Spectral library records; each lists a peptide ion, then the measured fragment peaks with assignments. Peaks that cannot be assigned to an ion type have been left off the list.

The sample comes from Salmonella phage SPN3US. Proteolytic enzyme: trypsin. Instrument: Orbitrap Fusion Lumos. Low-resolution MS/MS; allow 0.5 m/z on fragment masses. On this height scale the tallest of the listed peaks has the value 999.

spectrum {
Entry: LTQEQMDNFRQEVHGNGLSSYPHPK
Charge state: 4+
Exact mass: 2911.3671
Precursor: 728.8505
|MZ|Rel. Int.|label|
|:-:|:-:|:-:|
|110.14|360|H immonium|
|129.13|202|y1-H2O|
|136.08|217|Y immonium|
|147.12|118|y1|
|187.17|554|a2|
|197.13|204|b2-H2O|
|215.15|382|b2|
|244.15|999|y2|
|325.20|160|b3-H2O|
|478.33|329|y4|
|647.36|245|y12++|
|696.93|234|y13++|
|771.91|312|y20+++|
|815.36|452|y7|
|816.43|131|y7 isotope|
|857.69|662|y22+++|
|900.27|382|y23+++|
|934.00|449|y24+++|
|985.55|161|y9|
|1034.02|108|y18++|
|1099.55|125|y10|
|1156.57|237|y11|
|1157.56|181|y11 isotope|
}
Chance of being right: 99%

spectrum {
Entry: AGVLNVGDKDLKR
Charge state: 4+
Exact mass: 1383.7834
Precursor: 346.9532
|MZ|Rel. Int.|label|
|:-:|:-:|:-:|
|129.15|343|b2|
|157.17|63|y1-H2O|
|158.13|181|y1-NH3|
|175.15|999|y1|
|228.14|96|b3|
|285.19|33|y2-H2O|
|303.23|97|y2|
|330.19|240|y5++|
|416.35|183|y3|
|465.90|80|y8++|
|522.83|51|y9++|
|531.30|84|y4|
|579.33|60|y10++|
|593.36|33|b7-H2O|
|659.39|50|y5|
|831.47|85|y7|
}
Chance of being right: 99%